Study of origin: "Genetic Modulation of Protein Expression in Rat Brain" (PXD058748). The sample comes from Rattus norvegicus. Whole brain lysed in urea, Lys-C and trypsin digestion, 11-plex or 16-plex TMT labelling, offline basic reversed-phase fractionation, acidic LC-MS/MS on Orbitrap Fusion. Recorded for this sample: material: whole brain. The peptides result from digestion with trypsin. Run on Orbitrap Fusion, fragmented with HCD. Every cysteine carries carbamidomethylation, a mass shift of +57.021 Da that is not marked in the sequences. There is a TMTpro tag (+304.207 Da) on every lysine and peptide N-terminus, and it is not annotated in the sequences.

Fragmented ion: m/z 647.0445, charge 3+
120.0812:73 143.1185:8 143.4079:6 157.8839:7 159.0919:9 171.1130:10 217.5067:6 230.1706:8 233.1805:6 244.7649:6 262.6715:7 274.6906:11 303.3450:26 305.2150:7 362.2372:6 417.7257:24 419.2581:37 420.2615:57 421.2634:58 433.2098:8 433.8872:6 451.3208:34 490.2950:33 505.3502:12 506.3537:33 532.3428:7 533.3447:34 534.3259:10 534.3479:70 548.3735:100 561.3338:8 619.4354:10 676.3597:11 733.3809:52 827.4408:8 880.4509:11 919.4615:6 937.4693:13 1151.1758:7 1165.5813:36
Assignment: GQADGFGLDILPK
Confidence: 99%
Lower-ranked matches: none
Calculated monoisotopic mass: 1938.1072 Da; Intensity explained: 48%; Bonds covered: 10 of 12; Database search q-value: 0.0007; Source protein: Formin 2 (Fmn2, A0A8I6AUE2); Position in protein: 1379-1391; Organism: Rattus norvegicus; Measured neutral mass: 1938.112 Da; Order not fixed by the main ion series: L8-D9
Annotated peaks: 548.37 y2, 120.08 Imm-F, 733.38 b5, 1165.58 b9, 451.32 y1, 490.30 b2, 937.47 b7, 676.36 b4, 880.45 b6, 274.69 y2 2+, 171.11 int GL, 433.21 int FGLD, 561.33 b3, 143.12 int GL-CO, 305.22 intact tag, 362.24 b1, 919.46 b7-H2O